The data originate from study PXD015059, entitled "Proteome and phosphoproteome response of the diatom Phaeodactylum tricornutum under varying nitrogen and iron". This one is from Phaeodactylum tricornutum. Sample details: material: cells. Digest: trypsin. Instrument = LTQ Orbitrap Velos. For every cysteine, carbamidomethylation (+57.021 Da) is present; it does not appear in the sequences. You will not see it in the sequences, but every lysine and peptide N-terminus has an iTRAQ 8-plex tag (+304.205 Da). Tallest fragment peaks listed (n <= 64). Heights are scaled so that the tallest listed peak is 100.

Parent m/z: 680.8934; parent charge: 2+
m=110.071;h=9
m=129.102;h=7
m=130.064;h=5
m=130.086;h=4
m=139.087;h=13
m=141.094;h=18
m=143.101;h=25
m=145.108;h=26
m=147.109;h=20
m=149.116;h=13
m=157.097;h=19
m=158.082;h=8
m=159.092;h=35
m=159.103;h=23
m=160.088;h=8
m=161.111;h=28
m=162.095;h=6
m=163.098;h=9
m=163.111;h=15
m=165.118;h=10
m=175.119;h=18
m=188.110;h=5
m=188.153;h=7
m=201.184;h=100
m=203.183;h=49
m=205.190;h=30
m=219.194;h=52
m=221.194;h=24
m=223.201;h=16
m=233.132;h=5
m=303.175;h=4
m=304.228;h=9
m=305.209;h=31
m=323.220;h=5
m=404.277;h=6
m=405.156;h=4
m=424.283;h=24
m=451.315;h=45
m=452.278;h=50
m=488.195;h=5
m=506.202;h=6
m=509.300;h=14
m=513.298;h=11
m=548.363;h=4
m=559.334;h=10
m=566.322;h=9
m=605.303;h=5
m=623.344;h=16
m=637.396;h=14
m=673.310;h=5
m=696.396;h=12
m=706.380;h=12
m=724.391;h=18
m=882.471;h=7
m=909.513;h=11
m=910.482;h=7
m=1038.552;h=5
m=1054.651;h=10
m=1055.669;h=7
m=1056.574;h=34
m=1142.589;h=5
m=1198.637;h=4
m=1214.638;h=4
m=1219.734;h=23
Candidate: FGGGTWK
Assignment confidence: 99%
Elemental formula: C50[13C]14H97N15[15N]2O15 | Explained intensity: 29% | From protein: CSD domain-containing protein (PHATRDRAFT_47905, B7G5B5) | Protein positions: 208-214 | Protein's organism: Phaeodactylum tricornutum
What each peak is: y1+ 451.315, y2+ 637.396, y6+ 909.513, b1+ 452.278, b2+ 509.300, b3+ 566.322, b4+ 623.344, b5+ 724.391, b6+ 910.482, b5-H2O+ 706.380, a1+ 424.283, a5+ 696.396, a6+ 882.471, immonium W 159.092, tag ion 305.209